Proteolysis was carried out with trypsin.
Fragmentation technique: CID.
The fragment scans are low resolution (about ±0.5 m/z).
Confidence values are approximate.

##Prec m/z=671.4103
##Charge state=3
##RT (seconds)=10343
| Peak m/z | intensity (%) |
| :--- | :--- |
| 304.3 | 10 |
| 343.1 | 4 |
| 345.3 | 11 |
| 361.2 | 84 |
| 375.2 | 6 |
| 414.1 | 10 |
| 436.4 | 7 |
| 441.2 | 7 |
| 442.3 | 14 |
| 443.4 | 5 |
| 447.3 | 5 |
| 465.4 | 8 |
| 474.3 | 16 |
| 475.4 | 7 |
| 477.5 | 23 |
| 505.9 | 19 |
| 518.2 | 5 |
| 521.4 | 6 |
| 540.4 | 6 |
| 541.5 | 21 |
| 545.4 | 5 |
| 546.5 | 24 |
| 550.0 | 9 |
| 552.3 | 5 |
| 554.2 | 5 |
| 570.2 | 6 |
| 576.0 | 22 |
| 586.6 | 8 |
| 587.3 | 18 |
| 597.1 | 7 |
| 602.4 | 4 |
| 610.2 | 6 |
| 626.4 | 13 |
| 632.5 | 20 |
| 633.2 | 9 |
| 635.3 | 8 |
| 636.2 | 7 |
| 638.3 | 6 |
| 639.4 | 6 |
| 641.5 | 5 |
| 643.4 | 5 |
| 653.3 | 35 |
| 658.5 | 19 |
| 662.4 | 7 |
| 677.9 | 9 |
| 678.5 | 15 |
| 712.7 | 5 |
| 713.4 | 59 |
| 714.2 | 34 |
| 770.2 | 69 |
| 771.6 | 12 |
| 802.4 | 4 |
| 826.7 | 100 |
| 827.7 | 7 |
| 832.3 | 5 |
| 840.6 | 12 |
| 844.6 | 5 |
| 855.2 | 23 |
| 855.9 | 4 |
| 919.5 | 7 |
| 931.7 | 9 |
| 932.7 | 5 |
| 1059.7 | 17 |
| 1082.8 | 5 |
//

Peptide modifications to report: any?
Modified: yes (a TMT 6/10/11-plex tag on the N-terminus and carbamidomethylation on C10).

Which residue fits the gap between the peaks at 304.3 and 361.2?
Observed difference: 56.9. Matching residue: glycine (G). Residue mass: 57.0.

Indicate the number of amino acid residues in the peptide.
The peptide has 17 residues.

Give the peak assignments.
b14^2 (826.7) | y3 (361.2) | b13^2 (770.2) | b12^2 (713.4) | b15^2 (855.2) | b7^2 (477.5) | b9^2 (541.5) | y6 (658.5) | b8^2 (505.9) | y5 (587.3) | y10 (1059.7) | y4 (474.3) | b2 (442.3) | b4 (626.4) | y7 (771.6) | b6 (840.6) | y2 (304.3) | b11^2 (677.9) | y6-NH3 (641.5) | b2+i (443.4) | y12^2 (643.4)

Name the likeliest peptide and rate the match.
{"(tmt)-LVALTLLGAC(cam)LALIGER": 0.99}

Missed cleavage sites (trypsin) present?
Missed sites: 0.

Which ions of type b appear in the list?
b2, b4, b6, b7, b8, b9, b11, b12, b13, b14 and b15.

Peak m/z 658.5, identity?
The peak at m/z 658.5 is the ion y6, which here means the last 6 residues (ALIGER), charge 1+.